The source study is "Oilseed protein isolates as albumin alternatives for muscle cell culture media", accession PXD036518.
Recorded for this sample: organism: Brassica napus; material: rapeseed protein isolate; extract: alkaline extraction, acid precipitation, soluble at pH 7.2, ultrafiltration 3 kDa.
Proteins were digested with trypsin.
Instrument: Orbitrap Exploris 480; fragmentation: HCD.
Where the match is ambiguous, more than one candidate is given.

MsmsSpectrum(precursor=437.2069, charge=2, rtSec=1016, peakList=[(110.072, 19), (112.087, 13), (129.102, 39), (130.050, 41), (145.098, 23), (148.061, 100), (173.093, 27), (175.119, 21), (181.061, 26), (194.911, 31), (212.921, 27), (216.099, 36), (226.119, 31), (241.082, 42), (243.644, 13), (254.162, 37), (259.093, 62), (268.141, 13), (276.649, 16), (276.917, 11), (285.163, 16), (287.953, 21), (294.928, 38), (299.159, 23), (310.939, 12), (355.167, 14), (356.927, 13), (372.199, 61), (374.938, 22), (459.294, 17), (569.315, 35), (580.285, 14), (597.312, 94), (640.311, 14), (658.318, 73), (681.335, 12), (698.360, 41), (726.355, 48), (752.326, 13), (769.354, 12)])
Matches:
1. SQRPQEE (prob. 90%)
Molecular formula: C34H56N12O15; Calculated mass: 872.3988 Da; Error: +0.5 ppm; Share of listed intensity explained: 60%; Precursor neutral mass: 872.399 Da; Residues the ladder does not order: S1-Q2, P4-Q5
Annotation:
imm(R-NH3)	112.087
y1-H2O	130.050
y1	148.061
b2	216.099
int(PQ)	226.119
int(RP)	254.162
y2-H2O	259.093
b5 2+	299.159
b3	372.199
a5	569.315
b5-NH3	580.285
b5	597.312
y5-H2O	640.311
y5	658.318
a6	698.360
b6	726.355
y6-NH3	769.354